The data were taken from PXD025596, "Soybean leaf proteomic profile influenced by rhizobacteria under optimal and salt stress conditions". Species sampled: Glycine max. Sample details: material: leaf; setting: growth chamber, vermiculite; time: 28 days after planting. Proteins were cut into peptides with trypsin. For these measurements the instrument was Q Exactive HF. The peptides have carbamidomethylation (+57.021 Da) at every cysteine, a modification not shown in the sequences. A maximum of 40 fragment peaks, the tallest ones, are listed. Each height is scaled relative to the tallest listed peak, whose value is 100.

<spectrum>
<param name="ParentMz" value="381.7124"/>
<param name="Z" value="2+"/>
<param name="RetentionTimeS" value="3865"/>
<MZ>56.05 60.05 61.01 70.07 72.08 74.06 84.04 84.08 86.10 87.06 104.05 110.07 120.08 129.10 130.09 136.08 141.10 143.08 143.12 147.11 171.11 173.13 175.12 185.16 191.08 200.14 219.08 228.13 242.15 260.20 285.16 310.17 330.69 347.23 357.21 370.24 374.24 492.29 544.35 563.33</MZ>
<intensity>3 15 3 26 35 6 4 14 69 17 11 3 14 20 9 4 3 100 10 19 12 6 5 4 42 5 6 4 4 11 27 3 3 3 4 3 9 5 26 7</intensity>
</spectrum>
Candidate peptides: {"SMGINLK": "98%"}
Mods: none
Monoisotopic mass: 761.4106 Da
Precursor mass error: -0.4 ppm
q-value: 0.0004
Precursor neutral mass: 761.410 Da
Peak assignments: 60.05 is a1, 84.08 is imm K-NH3, 86.10 is imm L/I, 87.06 is imm N, 104.05 is imm M, 129.10 is y1-H2O, 130.09 is y1-NH3, 147.11 is y1, 191.08 is a2, 219.08 is b2, 260.20 is y2, 285.16 is internal GIN, 357.21 is y3-NH3, 374.24 is y3, 544.35 is y5